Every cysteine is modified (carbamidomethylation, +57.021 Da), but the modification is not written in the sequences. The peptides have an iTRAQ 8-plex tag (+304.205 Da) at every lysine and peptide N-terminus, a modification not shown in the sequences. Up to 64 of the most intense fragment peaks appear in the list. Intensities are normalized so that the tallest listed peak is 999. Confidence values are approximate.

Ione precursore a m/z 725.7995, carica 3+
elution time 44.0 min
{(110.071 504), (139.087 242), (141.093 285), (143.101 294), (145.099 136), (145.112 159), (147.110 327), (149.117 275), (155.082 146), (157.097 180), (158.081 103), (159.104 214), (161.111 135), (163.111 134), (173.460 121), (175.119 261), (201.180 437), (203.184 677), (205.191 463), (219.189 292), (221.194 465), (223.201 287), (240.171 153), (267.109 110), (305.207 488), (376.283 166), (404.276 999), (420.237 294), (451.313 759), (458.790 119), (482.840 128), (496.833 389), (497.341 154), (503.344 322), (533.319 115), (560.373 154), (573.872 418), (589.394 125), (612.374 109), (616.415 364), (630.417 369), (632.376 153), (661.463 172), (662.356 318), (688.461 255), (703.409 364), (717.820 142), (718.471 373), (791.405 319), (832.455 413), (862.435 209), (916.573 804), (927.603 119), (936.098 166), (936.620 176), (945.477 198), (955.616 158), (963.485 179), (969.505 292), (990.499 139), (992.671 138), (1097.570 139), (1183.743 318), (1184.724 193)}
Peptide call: VVGKPGIPTGPIK (99%)
Modified residues: only the fixed ones
Formula: C80[13C]21H175N24[15N]3O24
Calculated mass: 2174.3919 Da
Residues the ladder does not order: P5-G6, P8-T9, P11-I12
Fragment ions: b(1) at 404.276, y(6) at 916.573, y(1) at 451.313, b(6)++ at 573.872, b(4)++ at 496.833, y(4) at 718.471, b(7)++ at 630.417, b(2) at 503.344, y(9) at 1183.743, y(3) at 661.463, a(1) at 376.283, b(3) at 560.373, b(4) at 992.671, internal VGK at 589.394, y(6)++ at 458.790

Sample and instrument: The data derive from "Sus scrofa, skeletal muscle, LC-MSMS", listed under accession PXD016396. Sampled organism(s): Sus scrofa domesticus. Experimental condition: run type: fraction series; strain: Duroc x Landrace x Large White crossbred; material: longissimus dorsi skeletal muscle; multiplexed diets: control (1.31% lysine), lysine deficiency (0.83% lysine), lysine rescue, pooled reference; fraction: 8. Protease for the digest: trypsin. The instrument was Orbitrap Fusion, and the fragmentation method was HCD.